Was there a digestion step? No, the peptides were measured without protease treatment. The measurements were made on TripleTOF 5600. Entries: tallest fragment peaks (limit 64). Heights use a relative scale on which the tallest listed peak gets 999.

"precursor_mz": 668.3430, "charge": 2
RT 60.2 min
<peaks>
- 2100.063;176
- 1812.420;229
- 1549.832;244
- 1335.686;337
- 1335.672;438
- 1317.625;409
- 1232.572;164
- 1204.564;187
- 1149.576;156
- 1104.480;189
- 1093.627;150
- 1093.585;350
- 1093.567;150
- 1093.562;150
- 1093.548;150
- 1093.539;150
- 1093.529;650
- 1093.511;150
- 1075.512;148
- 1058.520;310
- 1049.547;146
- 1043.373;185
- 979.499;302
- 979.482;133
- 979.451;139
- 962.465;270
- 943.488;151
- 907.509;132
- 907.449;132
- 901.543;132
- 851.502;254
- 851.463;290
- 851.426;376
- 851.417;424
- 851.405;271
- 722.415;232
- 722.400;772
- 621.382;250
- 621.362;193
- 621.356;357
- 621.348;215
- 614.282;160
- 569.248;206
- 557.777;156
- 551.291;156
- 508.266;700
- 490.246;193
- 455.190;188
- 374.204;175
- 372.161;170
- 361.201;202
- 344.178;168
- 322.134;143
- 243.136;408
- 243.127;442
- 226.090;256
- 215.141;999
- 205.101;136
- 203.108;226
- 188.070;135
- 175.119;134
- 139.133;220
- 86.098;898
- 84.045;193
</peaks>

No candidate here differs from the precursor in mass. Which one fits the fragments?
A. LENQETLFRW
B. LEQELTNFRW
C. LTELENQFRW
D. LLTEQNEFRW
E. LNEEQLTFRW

Candidate A: LENQETLFRW.

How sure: 99%
Peak assignments:
84.05: immonium E-H2O
86.10: immonium L/I
205.10: y1
215.14: a2
243.14: b2
344.18: y2-NH3
361.20: y2
490.25: y7++
508.27: y3
557.78: b9-NH3++
614.28: b5
621.35: y4
722.40: y5
851.43: y6
962.47: y7-NH3
979.50: y7
1075.51: y8-H2O
1093.54: y8
1204.56: y9-H2O
1335.67: precursor